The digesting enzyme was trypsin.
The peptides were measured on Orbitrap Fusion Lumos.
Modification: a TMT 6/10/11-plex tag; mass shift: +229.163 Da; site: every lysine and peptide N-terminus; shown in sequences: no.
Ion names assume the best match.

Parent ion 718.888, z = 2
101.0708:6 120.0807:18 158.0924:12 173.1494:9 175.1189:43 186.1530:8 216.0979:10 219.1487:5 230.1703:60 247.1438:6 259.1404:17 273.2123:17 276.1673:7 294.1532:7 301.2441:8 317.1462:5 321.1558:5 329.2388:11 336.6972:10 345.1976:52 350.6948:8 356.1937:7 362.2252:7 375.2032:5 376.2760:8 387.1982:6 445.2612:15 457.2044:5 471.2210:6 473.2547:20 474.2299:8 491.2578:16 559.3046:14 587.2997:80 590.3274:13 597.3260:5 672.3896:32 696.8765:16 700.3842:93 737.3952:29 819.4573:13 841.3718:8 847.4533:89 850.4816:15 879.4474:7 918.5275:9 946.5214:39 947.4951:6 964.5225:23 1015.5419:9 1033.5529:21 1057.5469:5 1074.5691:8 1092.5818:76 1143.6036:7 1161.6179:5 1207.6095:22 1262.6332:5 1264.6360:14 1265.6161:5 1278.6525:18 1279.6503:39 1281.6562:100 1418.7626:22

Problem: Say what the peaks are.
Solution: 175.1189: y1 +R | 276.1673: y2 +T | 491.2578: y4 +SQ | 590.3274: y5 +V | 737.3952: y6 +F | 850.4816: y7 +I | 964.5225: y8 +N | 1092.5818: y9 +Q | 345.1976: b1 +D | 473.2547: b2 +Q | 587.2997: b3 +N | 700.3842: b4 +I | 847.4533: b5 +F | 946.5214: b6 +V | 1033.5529: b7 +S | 1161.6179: b8 +Q | 158.0924: y1-NH3 | 259.1404: y2-NH3 | 387.1982: y3-NH3 | 474.2299: y4-NH3 | 947.4951: y8-NH3 | 1074.5691: y9-H2O | 1015.5419: b7-H2O | 1143.6036: b8-H2O | 445.2612: a2 | 559.3046: a3 | 672.3896: a4 | 819.4573: a5 | 918.5275: a6 | 216.0979: int(SQ) | 219.1487: int(FV-CO) | 247.1438: int(FV) | 317.1462: int(SQT) | 356.1937: int(QNI) | 375.2032: int(NIF) | 101.0708: imm(Q) | 120.0807: imm(F) | 230.1703: intact tag

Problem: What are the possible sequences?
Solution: DQNIFVSQTR
ID confidence: secure